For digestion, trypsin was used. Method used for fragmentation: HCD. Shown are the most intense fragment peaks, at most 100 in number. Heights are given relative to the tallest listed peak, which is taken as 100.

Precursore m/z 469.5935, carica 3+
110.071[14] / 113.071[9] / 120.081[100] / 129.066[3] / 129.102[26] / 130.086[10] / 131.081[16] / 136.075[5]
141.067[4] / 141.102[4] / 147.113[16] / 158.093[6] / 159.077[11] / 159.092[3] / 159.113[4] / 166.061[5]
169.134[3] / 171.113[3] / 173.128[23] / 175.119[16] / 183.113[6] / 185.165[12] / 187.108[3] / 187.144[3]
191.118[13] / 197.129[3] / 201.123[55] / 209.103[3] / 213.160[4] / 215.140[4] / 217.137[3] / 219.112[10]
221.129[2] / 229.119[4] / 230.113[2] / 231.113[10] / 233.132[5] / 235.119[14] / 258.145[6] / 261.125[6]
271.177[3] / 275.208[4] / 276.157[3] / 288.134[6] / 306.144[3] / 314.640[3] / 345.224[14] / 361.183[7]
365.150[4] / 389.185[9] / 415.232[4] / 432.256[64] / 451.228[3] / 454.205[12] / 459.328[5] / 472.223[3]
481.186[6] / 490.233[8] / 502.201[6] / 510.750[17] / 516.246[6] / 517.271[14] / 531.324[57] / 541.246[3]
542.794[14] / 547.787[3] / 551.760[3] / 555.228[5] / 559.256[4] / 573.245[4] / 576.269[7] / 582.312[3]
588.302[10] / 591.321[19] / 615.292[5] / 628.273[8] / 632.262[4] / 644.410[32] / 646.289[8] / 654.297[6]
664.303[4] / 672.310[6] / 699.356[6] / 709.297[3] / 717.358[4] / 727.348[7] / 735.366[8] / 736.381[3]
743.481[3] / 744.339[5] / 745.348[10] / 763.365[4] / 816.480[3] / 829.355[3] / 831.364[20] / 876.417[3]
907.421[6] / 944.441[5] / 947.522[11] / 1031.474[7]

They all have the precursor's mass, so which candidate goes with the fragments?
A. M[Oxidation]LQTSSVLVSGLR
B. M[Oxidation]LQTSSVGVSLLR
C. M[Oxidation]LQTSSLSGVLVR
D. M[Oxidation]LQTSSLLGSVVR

The answer is A.

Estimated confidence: secure, 99%
Annotated peaks:
175.119  y1
345.224  y3
432.256  y4
531.324  y5
644.410  y6
743.481  y7
261.125  b2
389.185  b3
490.233  b4
664.303  b6
763.365  b7
158.093  y1-17
271.177  y2-17
415.232  y4-17
197.129  b2-64
472.223  b4-18
559.256  b5-18
646.289  b6-18
745.348  b7-18
233.132  a2
735.366  a7
258.145  int SGL